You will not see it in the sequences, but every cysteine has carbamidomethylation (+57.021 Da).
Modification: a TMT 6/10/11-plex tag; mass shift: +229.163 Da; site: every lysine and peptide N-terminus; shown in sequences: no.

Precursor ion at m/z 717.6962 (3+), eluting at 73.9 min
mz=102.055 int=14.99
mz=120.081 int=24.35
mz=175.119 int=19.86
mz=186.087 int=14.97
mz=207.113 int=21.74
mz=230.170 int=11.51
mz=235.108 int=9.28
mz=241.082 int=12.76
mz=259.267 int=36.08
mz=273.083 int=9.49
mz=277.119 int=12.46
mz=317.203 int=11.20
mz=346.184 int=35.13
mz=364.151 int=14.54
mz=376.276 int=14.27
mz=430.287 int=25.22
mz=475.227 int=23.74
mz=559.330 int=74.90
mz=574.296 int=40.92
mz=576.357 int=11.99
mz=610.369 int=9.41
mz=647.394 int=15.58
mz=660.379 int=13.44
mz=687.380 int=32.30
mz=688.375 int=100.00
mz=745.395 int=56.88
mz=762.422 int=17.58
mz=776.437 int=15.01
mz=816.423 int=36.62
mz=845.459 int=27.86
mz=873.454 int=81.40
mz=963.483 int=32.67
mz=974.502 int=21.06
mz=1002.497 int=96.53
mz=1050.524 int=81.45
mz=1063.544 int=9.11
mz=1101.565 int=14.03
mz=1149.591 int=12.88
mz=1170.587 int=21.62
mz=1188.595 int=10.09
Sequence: SLEEGQEVSFEIVEGNR
Match confidence: 0.99
Molecular formula: C89[13C]4H148N23[15N]O34; Calculated monoisotopic mass: 2150.0694 Da; Error: -1.2 ppm; Share of listed intensity explained: 87%; Protein's organism: Bacillus subtilis; Precursor neutral mass: 2150.067 Da
Matched peaks: {"102.055": "E immonium", "120.081": "F immonium", "175.119": "y1", "186.087": "internal GQ", "207.113": "internal SF-CO", "230.170": "cleaved tag", "235.108": "internal SF", "277.119": "internal FE", "317.203": "b1", "346.184": "y3", "364.151": "internal SFE", "430.287": "b2", "475.227": "y4", "559.330": "b3", "574.296": "y5", "660.379": "a4", "687.380": "y6", "688.375": "b4", "745.395": "b5", "816.423": "y7", "845.459": "a6", "873.454": "b6", "963.483": "y8", "974.502": "a7", "1002.497": "b7", "1050.524": "y9", "1101.565": "b8", "1149.591": "y10", "1170.587": "b9-H2O", "1188.595": "b9"}

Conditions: The analysed material came from Bacillus subtilis PY79. Sample conditions: strain: PY79; material: mature spores; extract: high pH reversed-phase peptide fraction; fraction: 1. For digestion, trypsin was used. MS instrument: Orbitrap Fusion.